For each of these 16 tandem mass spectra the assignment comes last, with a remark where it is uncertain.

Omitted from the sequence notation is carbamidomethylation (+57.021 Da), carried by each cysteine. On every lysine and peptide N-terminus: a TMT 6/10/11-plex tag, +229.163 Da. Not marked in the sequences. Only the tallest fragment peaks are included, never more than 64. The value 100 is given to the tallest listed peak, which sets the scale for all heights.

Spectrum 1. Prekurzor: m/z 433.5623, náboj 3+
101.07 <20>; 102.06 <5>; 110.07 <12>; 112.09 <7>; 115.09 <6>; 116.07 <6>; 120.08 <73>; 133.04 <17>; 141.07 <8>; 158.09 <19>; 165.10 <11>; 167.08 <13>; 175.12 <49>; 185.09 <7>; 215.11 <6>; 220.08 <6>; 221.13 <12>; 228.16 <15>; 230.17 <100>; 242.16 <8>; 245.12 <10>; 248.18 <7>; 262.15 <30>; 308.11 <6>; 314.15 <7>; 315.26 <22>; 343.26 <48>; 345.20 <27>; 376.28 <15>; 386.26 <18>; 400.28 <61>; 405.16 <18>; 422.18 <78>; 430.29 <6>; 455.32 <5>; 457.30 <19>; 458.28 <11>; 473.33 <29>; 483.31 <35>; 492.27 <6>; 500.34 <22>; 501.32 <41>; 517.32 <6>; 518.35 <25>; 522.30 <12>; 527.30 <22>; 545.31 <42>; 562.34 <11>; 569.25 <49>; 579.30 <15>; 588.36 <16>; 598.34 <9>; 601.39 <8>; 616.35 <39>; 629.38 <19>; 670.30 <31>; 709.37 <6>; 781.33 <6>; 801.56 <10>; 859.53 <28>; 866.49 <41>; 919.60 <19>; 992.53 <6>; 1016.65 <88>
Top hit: LGTQTFCSR - 99%
Error: -0.1 ppm | Explained intensity: 54% | Bond coverage: 8 of 8 | Source protein: Extended synaptotagmin-1 (ESYT1, Q9BSJ8) | Neutral mass: 1297.665 Da
Labelled peaks: 230.17 -> intact tag; 422.18 -> y3; 120.08 -> Imm-F; 400.28 -> b2; 175.12 -> y1; 569.25 -> y4; 343.26 -> b1; 501.32 -> b3; 483.31 -> b3-H2O; 670.30 -> y5; 262.15 -> y2; 473.33 -> a3; 315.26 -> a1; 101.07 -> Imm-Q; 629.38 -> b4; 158.09 -> y1-NH3; 405.16 -> y3-NH3; 133.04 -> Imm-C(cam); 245.12 -> y2-NH3; 601.39 -> a4; 112.09 -> Imm-R-NH3; 308.11 -> internal FC; 781.33 -> y6-NH3

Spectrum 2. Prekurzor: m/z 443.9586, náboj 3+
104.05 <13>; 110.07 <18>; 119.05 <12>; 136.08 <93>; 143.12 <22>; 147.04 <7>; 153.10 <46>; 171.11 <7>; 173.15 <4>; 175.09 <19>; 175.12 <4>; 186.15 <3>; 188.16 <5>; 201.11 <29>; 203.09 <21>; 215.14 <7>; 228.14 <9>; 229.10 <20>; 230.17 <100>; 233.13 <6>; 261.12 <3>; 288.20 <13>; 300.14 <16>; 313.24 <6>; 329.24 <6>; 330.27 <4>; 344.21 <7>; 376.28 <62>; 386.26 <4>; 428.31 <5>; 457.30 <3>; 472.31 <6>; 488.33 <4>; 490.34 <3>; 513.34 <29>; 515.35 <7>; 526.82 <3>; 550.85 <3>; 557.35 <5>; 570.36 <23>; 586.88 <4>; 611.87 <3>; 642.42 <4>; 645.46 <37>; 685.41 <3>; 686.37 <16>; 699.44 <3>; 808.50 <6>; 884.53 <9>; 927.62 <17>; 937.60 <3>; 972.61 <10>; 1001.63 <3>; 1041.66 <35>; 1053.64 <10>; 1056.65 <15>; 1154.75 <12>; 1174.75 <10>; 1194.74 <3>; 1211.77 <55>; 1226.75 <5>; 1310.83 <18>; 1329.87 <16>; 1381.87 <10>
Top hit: VVEQLRK - 90%
Error: -0.4 ppm | Explained intensity: 25% | Bond coverage: 5 of 6 | Source protein: PHD finger protein 21A (PHF21A, Q96BD5) | Neutral mass: 1328.854 Da
Labelled peaks: 230.17 -> intact tag; 376.28 -> y1; 645.46 -> y3; 1329.87 -> parent; 515.35 -> y2-NH3; 329.24 -> b1; 428.31 -> b2; 557.35 -> b3; 1001.63 -> y6; 685.41 -> b4

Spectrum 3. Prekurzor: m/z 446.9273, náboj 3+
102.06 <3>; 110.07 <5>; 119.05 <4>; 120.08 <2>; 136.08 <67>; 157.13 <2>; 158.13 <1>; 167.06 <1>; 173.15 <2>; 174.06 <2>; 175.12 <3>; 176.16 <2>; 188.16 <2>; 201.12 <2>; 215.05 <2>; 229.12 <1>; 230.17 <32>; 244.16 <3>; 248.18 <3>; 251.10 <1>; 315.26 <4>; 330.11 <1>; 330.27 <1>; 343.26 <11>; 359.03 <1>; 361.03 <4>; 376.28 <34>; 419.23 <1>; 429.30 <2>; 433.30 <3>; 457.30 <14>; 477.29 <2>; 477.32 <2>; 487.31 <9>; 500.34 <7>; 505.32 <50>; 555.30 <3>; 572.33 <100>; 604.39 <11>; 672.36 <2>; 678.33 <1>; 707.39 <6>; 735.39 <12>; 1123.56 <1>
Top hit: INDYVEK - 99%
Error: +0.3 ppm | Explained intensity: 86% | Bond coverage: 6 of 6 | Neutral mass: 1337.760 Da
Labelled peaks: 572.33 -> b3; 136.08 -> Imm-Y; 505.32 -> y2; 376.28 -> y1; 230.17 -> intact tag; 457.30 -> b2; 735.39 -> b4; 604.39 -> y3; 343.26 -> b1; 487.31 -> y2-H2O; 707.39 -> a4; 315.26 -> a1; 102.06 -> Imm-E; 555.30 -> b3-NH3; 244.16 -> y2-H2O^2+; 201.12 -> internal VE-CO; 429.30 -> a2; 229.12 -> internal VE

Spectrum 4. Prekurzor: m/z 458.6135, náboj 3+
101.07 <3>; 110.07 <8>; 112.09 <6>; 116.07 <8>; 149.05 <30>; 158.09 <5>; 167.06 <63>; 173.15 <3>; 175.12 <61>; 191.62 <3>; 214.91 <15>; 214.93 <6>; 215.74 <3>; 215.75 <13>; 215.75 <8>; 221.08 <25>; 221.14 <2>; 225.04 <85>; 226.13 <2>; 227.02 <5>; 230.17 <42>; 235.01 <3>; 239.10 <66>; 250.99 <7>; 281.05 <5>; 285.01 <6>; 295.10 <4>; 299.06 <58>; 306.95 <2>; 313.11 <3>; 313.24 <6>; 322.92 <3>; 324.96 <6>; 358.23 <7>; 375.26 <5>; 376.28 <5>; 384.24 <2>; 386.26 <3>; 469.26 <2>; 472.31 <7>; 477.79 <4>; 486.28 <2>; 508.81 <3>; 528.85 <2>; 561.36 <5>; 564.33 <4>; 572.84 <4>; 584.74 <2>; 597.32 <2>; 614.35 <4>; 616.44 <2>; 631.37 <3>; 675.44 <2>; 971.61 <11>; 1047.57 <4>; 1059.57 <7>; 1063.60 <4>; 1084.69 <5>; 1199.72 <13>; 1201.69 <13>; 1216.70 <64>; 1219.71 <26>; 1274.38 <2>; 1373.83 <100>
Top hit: QQQKLDR - 90%
Error: -0.4 ppm | Explained intensity: 30% | Bond coverage: 6 of 6 | Source protein: Guanine nucleotide-binding protein-like 3 (GNL3, Q9BVP2) | Neutral mass: 1372.819 Da
Labelled peaks: 1373.83 -> parent; 175.12 -> y1; 230.17 -> intact tag; 1199.72 -> b6; 971.61 -> b4; 358.23 -> b1; 112.09 -> Imm-R-NH3; 158.09 -> y1-NH3; 1084.69 -> b5; 477.79 -> b4-NH3^2+; 614.35 -> b3; 508.81 -> y6^2+; 101.07 -> Imm-Q; 486.28 -> b2; 469.26 -> b2-NH3; 597.32 -> b3-NH3

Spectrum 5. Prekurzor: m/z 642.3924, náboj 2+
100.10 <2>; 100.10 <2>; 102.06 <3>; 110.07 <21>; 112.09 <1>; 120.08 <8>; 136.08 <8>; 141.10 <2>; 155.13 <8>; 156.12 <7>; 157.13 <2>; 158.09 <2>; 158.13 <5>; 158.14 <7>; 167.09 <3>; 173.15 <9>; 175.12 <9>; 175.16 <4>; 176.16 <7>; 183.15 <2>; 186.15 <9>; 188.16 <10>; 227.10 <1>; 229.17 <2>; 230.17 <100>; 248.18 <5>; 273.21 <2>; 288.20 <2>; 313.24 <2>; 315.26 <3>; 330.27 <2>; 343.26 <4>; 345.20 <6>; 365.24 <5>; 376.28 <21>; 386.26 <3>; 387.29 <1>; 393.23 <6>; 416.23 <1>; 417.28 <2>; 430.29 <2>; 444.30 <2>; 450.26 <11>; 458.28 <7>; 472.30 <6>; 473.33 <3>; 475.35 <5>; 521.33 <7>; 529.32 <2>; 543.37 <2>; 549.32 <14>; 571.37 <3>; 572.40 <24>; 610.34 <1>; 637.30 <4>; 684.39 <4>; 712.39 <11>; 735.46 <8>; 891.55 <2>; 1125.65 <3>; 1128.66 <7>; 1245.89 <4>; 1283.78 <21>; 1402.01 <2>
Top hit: YGVYPVK - 99%
Error: +0.9 ppm | Explained intensity: 55% | Bond coverage: 6 of 6 | Source protein: Zinc finger protein 738 (ZNF738, Q8NE65) | Neutral mass: 1282.770 Da
Labelled peaks: 230.17 -> intact tag; 572.40 -> y3; 376.28 -> y1; 1283.78 -> parent; 549.32 -> b3; 712.39 -> b4; 450.26 -> b2; 136.08 -> Imm-Y; 735.46 -> y4; 521.33 -> a3; 393.23 -> b1; 365.24 -> a1; 475.35 -> y2; 684.39 -> a4; 891.55 -> y6

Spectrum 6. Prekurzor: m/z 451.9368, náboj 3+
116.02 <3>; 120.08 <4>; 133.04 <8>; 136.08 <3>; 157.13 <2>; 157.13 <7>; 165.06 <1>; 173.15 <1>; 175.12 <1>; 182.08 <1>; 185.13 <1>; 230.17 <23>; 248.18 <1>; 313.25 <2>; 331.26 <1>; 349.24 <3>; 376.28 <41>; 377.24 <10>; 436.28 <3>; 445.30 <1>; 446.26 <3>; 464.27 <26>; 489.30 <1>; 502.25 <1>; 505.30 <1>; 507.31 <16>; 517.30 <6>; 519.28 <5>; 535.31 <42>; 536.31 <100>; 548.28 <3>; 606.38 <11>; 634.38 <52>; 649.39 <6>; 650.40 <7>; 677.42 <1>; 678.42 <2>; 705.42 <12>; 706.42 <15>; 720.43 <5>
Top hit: FSAVALCK - 99%
Error: -0.5 ppm | Explained intensity: 89% | Bond coverage: 7 of 7 | Source protein: Ubiquitin carboxyl-terminal hydrolase isozyme L1 (UCHL1, P09936) | Neutral mass: 1352.789 Da
Labelled peaks: 536.31 -> y2; 634.38 -> b4; 535.31 -> b3; 376.28 -> y1; 464.27 -> b2; 230.17 -> intact tag; 507.31 -> a3; 705.42 -> b5; 606.38 -> a4; 377.24 -> b1; 133.04 -> Imm-C(cam); 157.13 -> internal AL-CO; 649.39 -> y3; 517.30 -> b3-H2O; 720.43 -> y4; 519.28 -> y2-NH3; 120.08 -> Imm-F; 349.24 -> a1; 446.26 -> parent-NH3^3+; 436.28 -> a2; 677.42 -> a5; 185.13 -> internal AL

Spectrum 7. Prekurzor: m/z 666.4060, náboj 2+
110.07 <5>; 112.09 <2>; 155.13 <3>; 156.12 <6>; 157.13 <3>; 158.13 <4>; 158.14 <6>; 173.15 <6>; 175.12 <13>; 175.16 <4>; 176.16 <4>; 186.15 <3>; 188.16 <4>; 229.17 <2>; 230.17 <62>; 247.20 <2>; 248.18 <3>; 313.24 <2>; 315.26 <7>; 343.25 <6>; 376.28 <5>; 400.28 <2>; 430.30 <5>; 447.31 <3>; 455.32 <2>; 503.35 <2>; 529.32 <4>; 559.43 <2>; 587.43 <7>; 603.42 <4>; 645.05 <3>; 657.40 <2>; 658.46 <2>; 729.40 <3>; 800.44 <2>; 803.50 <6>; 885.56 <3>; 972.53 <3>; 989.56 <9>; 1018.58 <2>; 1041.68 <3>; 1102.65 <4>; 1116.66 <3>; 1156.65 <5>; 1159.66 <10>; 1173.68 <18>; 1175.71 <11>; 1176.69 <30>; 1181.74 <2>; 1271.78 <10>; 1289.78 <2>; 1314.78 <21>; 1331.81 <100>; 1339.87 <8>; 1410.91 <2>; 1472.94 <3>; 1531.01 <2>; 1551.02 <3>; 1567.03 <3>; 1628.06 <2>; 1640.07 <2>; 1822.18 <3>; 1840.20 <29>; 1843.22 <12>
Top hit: IGEAEAKR - 90%
Error: +0.0 ppm | Explained intensity: 45% | Bond coverage: 6 of 7 | Source protein: Flotillin-1 (FLOT1, O75955) | Neutral mass: 1330.797 Da
Labelled peaks: 1331.81 -> parent; 230.17 -> intact tag; 175.12 -> y1; 989.56 -> y7; 315.26 -> a1; 343.25 -> b1; 803.50 -> y5; 603.42 -> y3; 529.32 -> b3; 729.40 -> b5; 972.53 -> y7-NH3; 400.28 -> b2; 657.40 -> parent-H2O^2+; 800.44 -> b6; 112.09 -> Imm-R-NH3

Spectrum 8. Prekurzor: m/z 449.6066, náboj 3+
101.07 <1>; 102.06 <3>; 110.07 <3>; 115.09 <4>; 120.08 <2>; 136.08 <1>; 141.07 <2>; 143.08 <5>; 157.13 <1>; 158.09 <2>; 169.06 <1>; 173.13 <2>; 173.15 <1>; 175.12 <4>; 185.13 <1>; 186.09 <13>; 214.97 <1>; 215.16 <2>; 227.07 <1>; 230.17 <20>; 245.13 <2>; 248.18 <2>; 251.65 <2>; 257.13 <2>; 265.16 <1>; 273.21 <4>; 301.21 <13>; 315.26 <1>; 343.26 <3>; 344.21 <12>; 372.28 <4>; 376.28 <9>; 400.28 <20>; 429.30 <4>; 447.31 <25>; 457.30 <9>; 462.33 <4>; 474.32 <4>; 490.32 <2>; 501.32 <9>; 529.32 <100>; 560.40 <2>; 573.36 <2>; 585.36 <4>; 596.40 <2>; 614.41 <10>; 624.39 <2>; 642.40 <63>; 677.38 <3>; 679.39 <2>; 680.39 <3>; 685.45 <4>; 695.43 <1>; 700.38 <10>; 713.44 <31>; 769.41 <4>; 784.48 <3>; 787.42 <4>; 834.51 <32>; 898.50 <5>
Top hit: NIQDSIAK - 99%
Error: +0.6 ppm | Explained intensity: 21% | Bond coverage: 7 of 7 | Source protein: Nesprin-2 (SYNE2, Q8WXH0) | Neutral mass: 1345.798 Da
Labelled peaks: 447.31 -> y2; 230.17 -> intact tag; 344.21 -> b1; 700.38 -> b4; 376.28 -> y1; 457.30 -> b2; 429.30 -> a2; 585.36 -> b3; 769.41 -> b5-H2O; 787.42 -> b5; 560.40 -> y3; 101.07 -> Imm-Q

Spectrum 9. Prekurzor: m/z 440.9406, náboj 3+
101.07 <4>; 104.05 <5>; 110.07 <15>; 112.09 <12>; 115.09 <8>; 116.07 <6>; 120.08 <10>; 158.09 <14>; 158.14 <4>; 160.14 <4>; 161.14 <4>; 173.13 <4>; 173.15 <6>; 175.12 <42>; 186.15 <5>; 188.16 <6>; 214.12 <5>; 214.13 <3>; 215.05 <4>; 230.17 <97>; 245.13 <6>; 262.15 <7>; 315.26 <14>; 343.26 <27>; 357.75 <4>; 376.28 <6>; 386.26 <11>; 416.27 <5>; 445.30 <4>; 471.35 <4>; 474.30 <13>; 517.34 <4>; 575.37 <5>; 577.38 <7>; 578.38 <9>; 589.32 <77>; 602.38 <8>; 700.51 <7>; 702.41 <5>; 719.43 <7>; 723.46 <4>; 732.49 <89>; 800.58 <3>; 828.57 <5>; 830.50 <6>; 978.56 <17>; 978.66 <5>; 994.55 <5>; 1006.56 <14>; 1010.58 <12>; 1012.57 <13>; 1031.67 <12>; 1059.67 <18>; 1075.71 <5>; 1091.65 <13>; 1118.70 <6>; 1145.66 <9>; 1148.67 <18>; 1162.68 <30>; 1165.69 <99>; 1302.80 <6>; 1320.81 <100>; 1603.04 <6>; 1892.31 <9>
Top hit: LMDIKSR - 99%
Error: -0.1 ppm | Explained intensity: 58% | Bond coverage: 6 of 6 | Source protein: Keratin, type I cytoskeletal 19 (KRT19, P08727) | Neutral mass: 1319.800 Da
Labelled peaks: 1320.81 -> parent; 230.17 -> intact tag; 732.49 -> y4; 589.32 -> b3; 175.12 -> y1; 343.26 -> b1; 1059.67 -> b5; 978.56 -> y6; 158.09 -> y1-NH3; 315.26 -> a1; 474.30 -> b2; 1031.67 -> a5; 112.09 -> Imm-R-NH3; 602.38 -> y3-NH3; 262.15 -> y2; 245.13 -> y2-NH3; 830.50 -> y5-NH3; 104.05 -> Imm-M; 702.41 -> b4; 357.75 -> y4-H2O^2+

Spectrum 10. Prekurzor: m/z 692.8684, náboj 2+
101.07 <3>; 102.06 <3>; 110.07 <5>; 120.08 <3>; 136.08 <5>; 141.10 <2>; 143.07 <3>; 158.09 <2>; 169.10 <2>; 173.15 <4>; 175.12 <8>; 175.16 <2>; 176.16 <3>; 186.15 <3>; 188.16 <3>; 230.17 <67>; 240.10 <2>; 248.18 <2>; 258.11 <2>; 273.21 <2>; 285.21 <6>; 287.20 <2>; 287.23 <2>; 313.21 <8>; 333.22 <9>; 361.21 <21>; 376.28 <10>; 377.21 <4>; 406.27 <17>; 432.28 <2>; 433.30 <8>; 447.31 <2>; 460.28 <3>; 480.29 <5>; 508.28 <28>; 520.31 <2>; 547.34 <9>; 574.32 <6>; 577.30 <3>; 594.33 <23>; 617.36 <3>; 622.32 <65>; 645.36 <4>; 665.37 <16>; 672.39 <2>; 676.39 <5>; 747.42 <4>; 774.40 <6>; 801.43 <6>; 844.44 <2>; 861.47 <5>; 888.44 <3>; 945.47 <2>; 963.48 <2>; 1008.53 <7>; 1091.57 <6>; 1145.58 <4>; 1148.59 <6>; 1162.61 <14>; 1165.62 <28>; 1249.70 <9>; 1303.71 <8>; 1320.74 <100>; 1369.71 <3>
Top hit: M[Oxidation]FNAENGK - 90%
Error: +0.0 ppm | Explained intensity: 25% | Bond coverage: 7 of 7 | Source protein: Transaldolase (TALDO1, P37837) | Neutral mass: 1383.722 Da
Labelled peaks: 230.17 -> intact tag; 376.28 -> y1; 547.34 -> y3; 433.30 -> y2; 1008.53 -> y7; 774.40 -> b5-CH4SO; 574.32 -> b3-CH4SO; 861.47 -> y6; 676.39 -> y4; 747.42 -> y5; 645.36 -> b4-CH4SO; 377.21 -> b1; 120.08 -> Imm-F; 460.28 -> b2-CH4SO; 102.06 -> Imm-E; 888.44 -> b6-CH4SO; 844.44 -> y6-NH3; 945.47 -> b7-CH4SO

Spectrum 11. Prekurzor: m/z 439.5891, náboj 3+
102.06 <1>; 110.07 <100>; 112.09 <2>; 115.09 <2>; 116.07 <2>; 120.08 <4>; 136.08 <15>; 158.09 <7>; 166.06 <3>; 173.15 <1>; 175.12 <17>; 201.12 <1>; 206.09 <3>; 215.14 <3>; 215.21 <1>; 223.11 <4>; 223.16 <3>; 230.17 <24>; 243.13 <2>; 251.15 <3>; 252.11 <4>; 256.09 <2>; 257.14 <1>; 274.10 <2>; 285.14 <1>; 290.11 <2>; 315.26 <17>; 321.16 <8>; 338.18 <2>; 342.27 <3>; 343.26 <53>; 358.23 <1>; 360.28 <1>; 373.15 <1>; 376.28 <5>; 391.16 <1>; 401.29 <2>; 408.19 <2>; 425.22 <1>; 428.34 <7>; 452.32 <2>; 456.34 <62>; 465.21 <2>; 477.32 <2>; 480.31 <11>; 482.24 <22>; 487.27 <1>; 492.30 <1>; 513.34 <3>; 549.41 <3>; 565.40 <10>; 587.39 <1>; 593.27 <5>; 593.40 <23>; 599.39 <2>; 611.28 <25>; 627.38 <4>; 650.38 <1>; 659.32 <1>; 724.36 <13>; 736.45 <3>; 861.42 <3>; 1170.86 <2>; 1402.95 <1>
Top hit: IIHLEGSYR - 99%
Error: +0.3 ppm | Explained intensity: 83% | Bond coverage: 8 of 8 | Source protein: Cingulin-like protein 1 (CGNL1, Q0VF96) | Neutral mass: 1315.745 Da
Labelled peaks: 110.07 -> Imm-H; 456.34 -> b2; 343.26 -> b1; 611.28 -> y5; 230.17 -> intact tag; 593.40 -> b3; 482.24 -> y4; 175.12 -> y1; 315.26 -> a1; 136.08 -> Imm-Y; 724.36 -> y6; 565.40 -> a3; 321.16 -> y2-NH3; 428.34 -> a2; 158.09 -> y1-NH3; 593.27 -> y5-H2O; 251.15 -> internal IH; 861.42 -> y7; 215.14 -> internal LE-CO; 223.16 -> internal IH-CO; 465.21 -> y4-NH3; 112.09 -> Imm-R-NH3; 338.18 -> y2; 256.09 -> internal EGS-H2O; 274.10 -> internal EGS; 408.19 -> y3-NH3; 243.13 -> internal LE; 102.06 -> Imm-E; 425.22 -> y3

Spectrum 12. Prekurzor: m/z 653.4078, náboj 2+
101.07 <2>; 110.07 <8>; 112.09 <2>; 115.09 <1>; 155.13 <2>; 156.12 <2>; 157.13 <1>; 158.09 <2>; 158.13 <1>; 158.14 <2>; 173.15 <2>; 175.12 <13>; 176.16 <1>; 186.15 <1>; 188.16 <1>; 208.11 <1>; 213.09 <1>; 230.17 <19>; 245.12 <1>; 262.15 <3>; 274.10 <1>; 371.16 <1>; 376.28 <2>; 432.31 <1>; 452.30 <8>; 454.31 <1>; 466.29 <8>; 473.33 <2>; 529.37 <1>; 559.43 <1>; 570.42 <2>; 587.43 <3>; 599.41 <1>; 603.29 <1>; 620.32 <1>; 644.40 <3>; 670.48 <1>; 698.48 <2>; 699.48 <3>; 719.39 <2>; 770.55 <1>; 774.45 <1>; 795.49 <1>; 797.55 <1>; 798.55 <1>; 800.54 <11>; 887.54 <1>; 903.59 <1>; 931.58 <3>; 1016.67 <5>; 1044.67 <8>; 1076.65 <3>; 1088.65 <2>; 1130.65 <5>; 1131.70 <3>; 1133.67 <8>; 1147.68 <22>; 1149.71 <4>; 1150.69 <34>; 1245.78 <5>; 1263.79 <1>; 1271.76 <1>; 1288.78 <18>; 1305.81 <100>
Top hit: KVNMISR - 99%
Error: +0.5 ppm | Explained intensity: 54% | Bond coverage: 6 of 6 | Source protein: La-related protein 1 (LARP1, Q6PKG0) | Neutral mass: 1304.801 Da
Labelled peaks: 1305.81 -> parent; 230.17 -> intact tag; 175.12 -> y1; 800.54 -> b3; 1044.67 -> b5; 466.29 -> b4^2+; 1016.67 -> a5; 644.40 -> parent-H2O^2+; 587.43 -> b1; 931.58 -> b4; 1131.70 -> b6; 262.15 -> y2; 719.39 -> y6; 112.09 -> Imm-R-NH3; 158.09 -> y1-NH3; 245.12 -> y2-NH3; 620.32 -> y5; 559.43 -> a1; 603.29 -> y5-NH3; 903.59 -> a4

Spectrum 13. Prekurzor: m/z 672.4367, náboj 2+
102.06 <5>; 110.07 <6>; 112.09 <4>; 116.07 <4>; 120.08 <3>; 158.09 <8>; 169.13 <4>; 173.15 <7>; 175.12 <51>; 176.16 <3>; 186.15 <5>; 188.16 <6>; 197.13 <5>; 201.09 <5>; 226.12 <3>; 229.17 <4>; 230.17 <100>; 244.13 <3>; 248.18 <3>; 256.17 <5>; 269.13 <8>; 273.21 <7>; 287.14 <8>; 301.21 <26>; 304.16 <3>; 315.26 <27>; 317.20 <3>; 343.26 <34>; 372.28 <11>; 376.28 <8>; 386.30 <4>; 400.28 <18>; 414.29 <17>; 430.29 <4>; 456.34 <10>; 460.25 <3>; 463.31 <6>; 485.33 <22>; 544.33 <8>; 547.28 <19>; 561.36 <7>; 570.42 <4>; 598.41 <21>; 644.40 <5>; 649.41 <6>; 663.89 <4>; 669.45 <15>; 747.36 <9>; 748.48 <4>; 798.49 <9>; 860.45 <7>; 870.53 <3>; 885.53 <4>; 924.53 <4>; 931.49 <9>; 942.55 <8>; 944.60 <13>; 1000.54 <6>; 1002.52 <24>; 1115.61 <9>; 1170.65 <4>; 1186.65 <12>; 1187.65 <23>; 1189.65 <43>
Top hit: AVPVVSVSK - 90%
Error: -0.1 ppm | Explained intensity: 27% | Bond coverage: 6 of 8 | Source protein: Mast/stem cell growth factor receptor Kit (KIT, P10721) | Neutral mass: 1342.859 Da
Labelled peaks: 230.17 -> intact tag; 301.21 -> b1; 400.28 -> b2; 944.60 -> y7; 372.28 -> a2; 376.28 -> y1; 273.21 -> a1; 649.41 -> y4; 463.31 -> y2; 748.48 -> y5

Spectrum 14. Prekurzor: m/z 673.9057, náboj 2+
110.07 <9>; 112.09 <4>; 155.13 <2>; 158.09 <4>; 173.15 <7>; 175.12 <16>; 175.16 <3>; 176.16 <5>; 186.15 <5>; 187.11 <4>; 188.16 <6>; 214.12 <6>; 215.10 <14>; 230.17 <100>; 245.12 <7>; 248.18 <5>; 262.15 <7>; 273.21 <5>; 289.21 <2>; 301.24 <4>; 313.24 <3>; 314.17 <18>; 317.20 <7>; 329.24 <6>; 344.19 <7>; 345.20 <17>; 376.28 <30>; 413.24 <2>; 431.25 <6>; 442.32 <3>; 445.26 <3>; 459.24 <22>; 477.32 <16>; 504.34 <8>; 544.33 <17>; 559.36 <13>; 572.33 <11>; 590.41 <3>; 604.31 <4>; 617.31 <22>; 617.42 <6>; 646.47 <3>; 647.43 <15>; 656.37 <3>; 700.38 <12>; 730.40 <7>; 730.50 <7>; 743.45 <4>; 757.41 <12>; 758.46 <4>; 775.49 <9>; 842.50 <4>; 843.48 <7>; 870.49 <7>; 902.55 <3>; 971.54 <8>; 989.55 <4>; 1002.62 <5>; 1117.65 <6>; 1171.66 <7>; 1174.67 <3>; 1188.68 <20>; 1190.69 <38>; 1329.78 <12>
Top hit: SQGDILQK - 90%
Error: -0.2 ppm | Explained intensity: 33% | Bond coverage: 6 of 7 | Source protein: Intron Large complex component GCFC2 (GCFC2, P16383) | Neutral mass: 1345.797 Da
Labelled peaks: 230.17 -> intact tag; 376.28 -> y1; 617.31 -> b4; 504.34 -> y2; 971.54 -> b7; 730.40 -> b5; 730.50 -> y4; 317.20 -> b1; 843.48 -> b6; 617.42 -> y3; 902.55 -> y6; 445.26 -> b2; 289.21 -> a1
Likely interfering peptide: DNIQGITK [z=2] - 459.24 -> b2; 477.32 -> y2; 572.33 -> b3; 590.41 -> y3; 647.43 -> y4; 700.38 -> b4; 757.41 -> b5; 775.49 -> y5; 870.49 -> b6; 1002.62 -> y7

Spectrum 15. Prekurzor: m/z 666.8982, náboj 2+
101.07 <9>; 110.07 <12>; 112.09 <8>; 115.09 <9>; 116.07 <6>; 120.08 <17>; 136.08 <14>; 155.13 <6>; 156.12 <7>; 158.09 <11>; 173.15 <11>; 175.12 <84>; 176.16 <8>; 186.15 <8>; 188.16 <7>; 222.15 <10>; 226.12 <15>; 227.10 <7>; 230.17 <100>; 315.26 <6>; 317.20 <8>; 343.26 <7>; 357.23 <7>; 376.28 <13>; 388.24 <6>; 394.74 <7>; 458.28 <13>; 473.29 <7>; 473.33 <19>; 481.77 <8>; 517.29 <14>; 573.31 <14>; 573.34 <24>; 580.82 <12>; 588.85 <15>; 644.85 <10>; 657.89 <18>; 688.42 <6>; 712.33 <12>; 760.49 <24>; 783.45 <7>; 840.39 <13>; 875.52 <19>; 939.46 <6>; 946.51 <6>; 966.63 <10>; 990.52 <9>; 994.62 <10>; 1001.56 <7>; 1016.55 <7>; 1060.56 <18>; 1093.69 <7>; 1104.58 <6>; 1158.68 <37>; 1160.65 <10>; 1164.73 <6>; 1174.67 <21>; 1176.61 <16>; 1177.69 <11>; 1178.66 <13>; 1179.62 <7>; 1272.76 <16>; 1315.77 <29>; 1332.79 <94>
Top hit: LDDIKDR - 75%
Neutral mass: 1331.782 Da
Labelled peaks: 230.17 -> intact tag; 1332.79 -> parent; 175.12 -> y1; 1158.68 -> b6; 760.49 -> y4; 875.52 -> y5; 657.89 -> parent-H2O^2+; 573.31 -> b3; 458.28 -> b2; 158.09 -> y1-NH3; 112.09 -> Imm-R-NH3; 343.26 -> b1; 315.26 -> a1

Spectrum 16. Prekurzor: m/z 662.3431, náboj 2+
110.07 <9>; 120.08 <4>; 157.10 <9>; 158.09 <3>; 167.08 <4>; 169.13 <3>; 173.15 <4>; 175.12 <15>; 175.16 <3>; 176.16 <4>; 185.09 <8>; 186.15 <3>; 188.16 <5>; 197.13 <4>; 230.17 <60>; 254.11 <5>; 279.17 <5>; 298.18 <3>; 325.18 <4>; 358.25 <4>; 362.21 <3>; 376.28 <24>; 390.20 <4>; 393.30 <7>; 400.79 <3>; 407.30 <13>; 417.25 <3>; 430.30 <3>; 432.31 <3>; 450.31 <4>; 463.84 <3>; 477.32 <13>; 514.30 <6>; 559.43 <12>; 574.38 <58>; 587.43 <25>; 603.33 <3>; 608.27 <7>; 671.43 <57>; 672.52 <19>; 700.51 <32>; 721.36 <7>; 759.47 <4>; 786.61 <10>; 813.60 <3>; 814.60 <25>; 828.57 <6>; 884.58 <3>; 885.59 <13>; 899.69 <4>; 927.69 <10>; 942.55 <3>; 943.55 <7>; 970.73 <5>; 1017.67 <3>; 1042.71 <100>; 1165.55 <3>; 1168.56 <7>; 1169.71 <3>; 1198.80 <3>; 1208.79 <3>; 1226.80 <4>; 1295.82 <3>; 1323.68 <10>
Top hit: CMSIPVTMR - 90%
Error: +0.4 ppm | Explained intensity: 16% | Bond coverage: 4 of 8 | Source protein: Mediator of RNA polymerase II transcription subunit 1 (MED1, Q15648) | Neutral mass: 1322.672 Da
Labelled peaks: 230.17 -> intact tag; 175.12 -> y1; 1323.68 -> parent; 608.27 -> b3; 721.36 -> b4; 390.20 -> b1; 158.09 -> y1-NH3; 603.33 -> y5; 362.21 -> a1

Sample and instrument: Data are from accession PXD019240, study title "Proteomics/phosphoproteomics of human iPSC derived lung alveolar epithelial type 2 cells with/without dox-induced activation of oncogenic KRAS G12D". Sample organism: Homo sapiens. Cleavage enzyme: trypsin. The spectra were recorded on Q Exactive HF-X. Peaks come from MaxQuant's processed lists, in which most multiply charged fragments are given as 1+.